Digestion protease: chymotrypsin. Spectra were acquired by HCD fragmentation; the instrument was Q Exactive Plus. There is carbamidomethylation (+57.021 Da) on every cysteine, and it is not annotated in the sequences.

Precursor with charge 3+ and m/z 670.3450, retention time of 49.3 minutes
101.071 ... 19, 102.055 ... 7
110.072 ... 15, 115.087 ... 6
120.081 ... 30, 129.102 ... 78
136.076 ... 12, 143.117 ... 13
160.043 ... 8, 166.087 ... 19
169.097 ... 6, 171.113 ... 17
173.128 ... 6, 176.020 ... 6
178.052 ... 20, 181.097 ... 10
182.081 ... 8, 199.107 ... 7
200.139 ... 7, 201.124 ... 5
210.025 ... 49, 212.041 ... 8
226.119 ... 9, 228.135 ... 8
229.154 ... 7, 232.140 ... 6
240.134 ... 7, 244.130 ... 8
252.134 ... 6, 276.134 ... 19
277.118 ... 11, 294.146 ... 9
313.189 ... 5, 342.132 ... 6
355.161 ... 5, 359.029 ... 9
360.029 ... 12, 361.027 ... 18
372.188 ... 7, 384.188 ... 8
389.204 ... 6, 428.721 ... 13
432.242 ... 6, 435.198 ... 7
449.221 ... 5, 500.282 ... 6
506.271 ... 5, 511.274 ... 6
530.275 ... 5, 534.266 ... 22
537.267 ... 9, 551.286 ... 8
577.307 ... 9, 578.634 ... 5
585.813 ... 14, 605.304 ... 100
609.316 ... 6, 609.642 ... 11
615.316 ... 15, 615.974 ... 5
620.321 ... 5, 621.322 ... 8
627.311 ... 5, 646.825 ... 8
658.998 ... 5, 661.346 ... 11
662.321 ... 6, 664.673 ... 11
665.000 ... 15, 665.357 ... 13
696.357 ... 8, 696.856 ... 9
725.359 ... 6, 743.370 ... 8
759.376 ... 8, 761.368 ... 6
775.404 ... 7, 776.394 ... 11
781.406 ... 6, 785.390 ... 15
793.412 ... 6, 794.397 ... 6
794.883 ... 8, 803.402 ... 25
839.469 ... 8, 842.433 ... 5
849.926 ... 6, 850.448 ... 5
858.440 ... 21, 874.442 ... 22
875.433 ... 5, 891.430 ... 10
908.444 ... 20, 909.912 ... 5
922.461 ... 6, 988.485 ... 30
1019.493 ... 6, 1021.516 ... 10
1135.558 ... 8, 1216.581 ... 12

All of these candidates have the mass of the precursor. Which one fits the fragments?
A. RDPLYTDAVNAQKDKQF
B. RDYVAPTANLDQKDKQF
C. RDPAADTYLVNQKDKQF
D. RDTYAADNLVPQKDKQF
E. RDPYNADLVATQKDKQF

Chosen: B (RDYVAPTANLDQKDKQF). Compare the matched b and y ions: 9 for A, 20 for B, 10 for C, 9 for D and 9 for E.

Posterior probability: 90%
What each peak is:
- y1, 166.087
- y2, 294.146
- y4, 537.267
- y5, 665.357
- y6, 793.412
- y7, 908.444
- y8, 1021.516
- y8^2+, 511.274
- y9, 1135.558
- b3, 435.198
- b4, 534.266
- b5, 605.304
- b7, 803.402
- b8, 874.442
- b9, 988.485
- b10^2+, 551.286
- b11, 1216.581
- b14^2+, 794.397
- b15^2+, 858.440
- b16^2+, 922.461
- y2-H2O, 276.134
- y2-NH3, 277.118
- y6-H2O, 775.404
- y6-NH3, 776.394
- y7-NH3, 891.430
- b7-H2O, 785.390
- b8-H2O^2+, 428.721
- b15-NH3^2+, 849.926
- a4, 506.271
- a5, 577.307
- precursor-NH3^3+, 664.673
- internal VA-CO, 143.117
- internal AP, 169.097
- internal VA, 171.113
- internal PT-H2O, 181.097
- internal PT, 199.107
- internal NL-CO, 200.139
- internal NL, 228.135
- internal KD, 244.130
- internal DQK, 372.188
- internal PTAN, 384.188
- internal QKDK, 500.282
- imm(Q), 101.071
- imm(F), 120.081
- imm(Y), 136.076